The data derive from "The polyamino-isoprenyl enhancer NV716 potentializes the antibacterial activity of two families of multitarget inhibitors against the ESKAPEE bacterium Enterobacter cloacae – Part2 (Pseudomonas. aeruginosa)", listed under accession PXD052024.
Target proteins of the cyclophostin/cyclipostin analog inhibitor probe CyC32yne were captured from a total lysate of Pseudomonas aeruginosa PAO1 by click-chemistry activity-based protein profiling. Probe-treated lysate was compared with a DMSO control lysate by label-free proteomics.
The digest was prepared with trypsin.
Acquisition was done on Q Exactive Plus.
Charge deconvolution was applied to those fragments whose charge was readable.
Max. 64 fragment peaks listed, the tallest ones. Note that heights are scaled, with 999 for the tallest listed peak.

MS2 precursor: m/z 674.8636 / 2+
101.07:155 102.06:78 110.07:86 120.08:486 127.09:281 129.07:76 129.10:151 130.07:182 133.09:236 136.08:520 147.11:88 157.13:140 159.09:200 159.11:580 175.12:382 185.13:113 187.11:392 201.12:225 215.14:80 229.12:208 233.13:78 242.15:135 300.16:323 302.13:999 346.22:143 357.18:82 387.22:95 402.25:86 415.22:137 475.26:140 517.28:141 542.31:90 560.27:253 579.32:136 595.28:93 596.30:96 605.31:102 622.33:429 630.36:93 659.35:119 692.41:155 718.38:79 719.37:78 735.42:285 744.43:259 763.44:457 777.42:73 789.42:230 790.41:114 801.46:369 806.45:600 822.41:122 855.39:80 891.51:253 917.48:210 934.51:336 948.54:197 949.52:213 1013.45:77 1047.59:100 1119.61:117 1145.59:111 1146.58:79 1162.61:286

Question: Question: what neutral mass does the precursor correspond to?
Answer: 1347.713 Da [(m/z − 1.00728) × 2].

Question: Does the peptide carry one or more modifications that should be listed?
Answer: Yes, report carbamylation on K10.

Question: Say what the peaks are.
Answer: 175.12: y1; 346.22: y2; 475.26: y3; 622.33: y4; 735.42: y5; 806.45: y6; 934.51: y7; 1047.59: y8; 1162.61: y9; 187.11: b2; 302.13: b3; 415.22: b4; 605.31: y4-NH3; 718.38: y5-NH3; 789.42: y6-NH3; 917.48: y7-NH3; 1145.59: y9-NH3; 596.30: b6-H2O; 159.11: a2; 387.22: a4; 157.13: int. AL-CO; 185.13: int. AL; 201.12: int. DL-CO; 229.12: int. DL; 242.15: int. LQ; 357.18: int. DLQ; 101.07: imm(Q); 102.06: imm(E); 120.08: imm(F)

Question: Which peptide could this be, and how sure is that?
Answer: SVDLQALFEK(carb)R (highly likely, 90%)